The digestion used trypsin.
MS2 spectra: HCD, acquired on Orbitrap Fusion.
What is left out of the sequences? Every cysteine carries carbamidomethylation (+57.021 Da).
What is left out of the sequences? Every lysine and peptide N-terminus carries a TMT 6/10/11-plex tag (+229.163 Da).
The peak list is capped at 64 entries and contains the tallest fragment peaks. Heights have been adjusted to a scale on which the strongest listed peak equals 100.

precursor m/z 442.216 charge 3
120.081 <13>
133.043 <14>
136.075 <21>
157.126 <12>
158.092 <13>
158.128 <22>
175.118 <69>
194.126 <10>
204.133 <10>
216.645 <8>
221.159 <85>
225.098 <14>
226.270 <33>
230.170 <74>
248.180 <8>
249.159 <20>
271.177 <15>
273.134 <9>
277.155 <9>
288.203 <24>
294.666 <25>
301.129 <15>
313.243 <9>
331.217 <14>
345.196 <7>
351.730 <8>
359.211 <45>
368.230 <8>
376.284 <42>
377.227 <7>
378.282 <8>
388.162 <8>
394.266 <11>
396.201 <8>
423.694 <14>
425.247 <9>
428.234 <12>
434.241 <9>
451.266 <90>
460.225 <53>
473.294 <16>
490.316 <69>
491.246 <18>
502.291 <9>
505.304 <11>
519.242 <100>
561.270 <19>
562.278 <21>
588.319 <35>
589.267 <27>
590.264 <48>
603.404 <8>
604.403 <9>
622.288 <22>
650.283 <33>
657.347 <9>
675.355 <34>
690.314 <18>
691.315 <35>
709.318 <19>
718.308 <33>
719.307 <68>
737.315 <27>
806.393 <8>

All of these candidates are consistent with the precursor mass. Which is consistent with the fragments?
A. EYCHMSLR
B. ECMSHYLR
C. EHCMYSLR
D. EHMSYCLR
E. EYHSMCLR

Candidate B.

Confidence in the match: 0.99
What each peak is: [(175.12, "y1"), (288.20, "y2"), (451.27, "y3"), (588.32, "y4"), (294.67, "y4^2+"), (675.36, "y5"), (806.39, "y6"), (359.21, "b1"), (519.24, "b2"), (650.28, "b3"), (737.32, "b4"), (158.09, "y1-NH3"), (271.18, "y2-NH3"), (434.24, "y3-NH3"), (657.35, "y5-H2O"), (719.31, "b4-H2O"), (331.22, "a1"), (491.25, "a2"), (622.29, "a3"), (709.32, "a4"), (225.10, "SH internal"), (249.16, "YL-CO internal"), (273.13, "HY-CO internal"), (277.16, "YL internal"), (301.13, "HY internal"), (388.16, "SHY internal"), (133.04, "C(cam) immonium"), (136.08, "Y immonium"), (230.17, "cleaved tag")]